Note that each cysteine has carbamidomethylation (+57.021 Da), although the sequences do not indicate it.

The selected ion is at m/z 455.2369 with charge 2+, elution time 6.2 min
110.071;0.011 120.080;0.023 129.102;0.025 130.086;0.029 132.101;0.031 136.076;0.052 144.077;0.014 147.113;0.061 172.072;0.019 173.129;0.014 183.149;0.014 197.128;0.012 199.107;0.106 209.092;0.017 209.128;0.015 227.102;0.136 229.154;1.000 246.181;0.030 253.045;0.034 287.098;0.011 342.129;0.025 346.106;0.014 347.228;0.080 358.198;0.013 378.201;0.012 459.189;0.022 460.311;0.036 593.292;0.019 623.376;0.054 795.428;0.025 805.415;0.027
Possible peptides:
- NGDYITVK - very strong
Formula: C40H64N10O14 | Calculated mass: 908.4603 Da | Precursor error: -1.2 ppm | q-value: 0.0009 | Residues whose order the peaks leave open: none
Ions assigned: 129.10 = y1-H2O | 130.09 = y1-NH3 | 136.08 = imm(Y) | 144.08 = a2 | 147.11 = y1 | 172.07 = b2 | 229.15 = y2-NH3 | 246.18 = y2 | 287.10 = b3 | 347.23 = y3 | 378.20 = internal YIT | 460.31 = y4 | 623.38 = y5 | 795.43 = y7

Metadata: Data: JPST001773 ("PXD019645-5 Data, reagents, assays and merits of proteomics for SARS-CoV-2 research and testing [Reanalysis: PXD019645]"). Proteins were digested with trypsin. The measurements were made on Orbitrap Fusion Lumos.